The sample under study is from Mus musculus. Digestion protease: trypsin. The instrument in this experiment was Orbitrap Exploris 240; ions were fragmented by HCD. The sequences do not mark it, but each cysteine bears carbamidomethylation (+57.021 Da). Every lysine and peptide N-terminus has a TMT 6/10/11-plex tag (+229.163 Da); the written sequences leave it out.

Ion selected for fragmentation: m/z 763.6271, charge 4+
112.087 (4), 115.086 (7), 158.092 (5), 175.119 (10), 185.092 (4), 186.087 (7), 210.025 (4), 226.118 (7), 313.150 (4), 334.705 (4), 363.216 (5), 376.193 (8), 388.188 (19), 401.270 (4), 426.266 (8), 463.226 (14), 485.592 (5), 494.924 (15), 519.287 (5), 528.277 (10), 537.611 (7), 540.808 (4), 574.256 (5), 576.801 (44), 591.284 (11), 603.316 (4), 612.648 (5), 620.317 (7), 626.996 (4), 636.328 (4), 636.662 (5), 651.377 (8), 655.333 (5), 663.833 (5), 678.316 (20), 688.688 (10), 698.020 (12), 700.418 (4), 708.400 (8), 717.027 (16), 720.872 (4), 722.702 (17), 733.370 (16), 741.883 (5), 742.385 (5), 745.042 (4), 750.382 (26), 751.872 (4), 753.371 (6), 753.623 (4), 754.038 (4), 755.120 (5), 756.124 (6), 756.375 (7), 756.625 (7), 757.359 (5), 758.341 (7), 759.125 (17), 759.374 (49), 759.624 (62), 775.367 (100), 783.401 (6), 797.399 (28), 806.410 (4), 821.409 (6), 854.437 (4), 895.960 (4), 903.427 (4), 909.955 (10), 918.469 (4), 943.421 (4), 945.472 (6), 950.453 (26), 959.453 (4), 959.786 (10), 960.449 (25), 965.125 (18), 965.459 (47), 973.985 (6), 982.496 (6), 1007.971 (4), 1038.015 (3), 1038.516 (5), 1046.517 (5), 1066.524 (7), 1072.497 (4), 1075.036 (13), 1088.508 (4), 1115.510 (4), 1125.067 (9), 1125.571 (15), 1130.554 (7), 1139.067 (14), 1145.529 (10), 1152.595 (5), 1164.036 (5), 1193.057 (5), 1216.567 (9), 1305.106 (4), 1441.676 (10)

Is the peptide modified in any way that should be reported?
Modifications to report: none.

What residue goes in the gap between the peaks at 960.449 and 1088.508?
The difference is 128.059, which corresponds to glutamine (Q), residue mass 128.059.

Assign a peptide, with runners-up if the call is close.
GRPQGPSQDSSRQPQAGQGQPSQSGSGR, 0.99

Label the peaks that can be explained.
112.09,immonium R-17
158.09,y1-17
175.12,y1
185.09,internal-PS
186.09,internal-QG
226.12,internal-PQ
313.15,internal-PSQ
334.71,b4^2
363.22,b5^2
376.19,y4
388.19,y8^2
426.27,b2-17
463.23,y5
494.92,b12^3
519.29,b8^2
537.61,b13^3
574.26,y6-17
576.80,b9^2
591.28,y6
612.65,b15^3
620.32,b10^2
636.33,b16^3
636.66,b16^3 isotope
651.38,b4-17
655.33,b17^3
663.83,b11^2
678.32,y7
698.02,b18^3
708.40,b5-17
717.03,b19^3
733.37,b12-17^2
741.88,b12^2
742.39,b12^2 isotope
757.36,y8-18
758.34,y8-17
759.13,p-18^4
759.37,p-17^4
759.62,p-17^4 isotope
775.37,y8
797.40,b13-17^2
854.44,b14^2
903.43,y9
909.96,b15-17^2
918.47,b15^2
943.42,y10-17
945.47,b16-17^2
950.45,y19^2
960.45,y10
973.99,b17-17^2
982.50,b17^2
1007.97,y20^2
1038.02,b18-17^2
1038.52,b18-17^2 isotope
1046.52,b18^2
1066.52,b19-17^2
1075.04,b19^2
1088.51,y11
1115.51,y22^2
1130.55,b20-17^2
1139.07,b20^2
1145.53,y12
1152.60,b9
1164.04,y23^2
1216.57,y13
1305.11,y26^2
1441.68,y15

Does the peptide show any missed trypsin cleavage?
The sequence shows 1: after R12.

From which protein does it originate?
Filaggrin-2 (Flg2, Q2VIS4), residues 1166 to 1193.

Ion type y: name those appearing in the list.
y1, y4, y5, y6, y7, y8, y9, y10, y11, y12, y13, y15, y19, y20, y22, y23 and y26.

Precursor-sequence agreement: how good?
The deviation from the calculated m/z of 763.6280 is -1.2 ppm.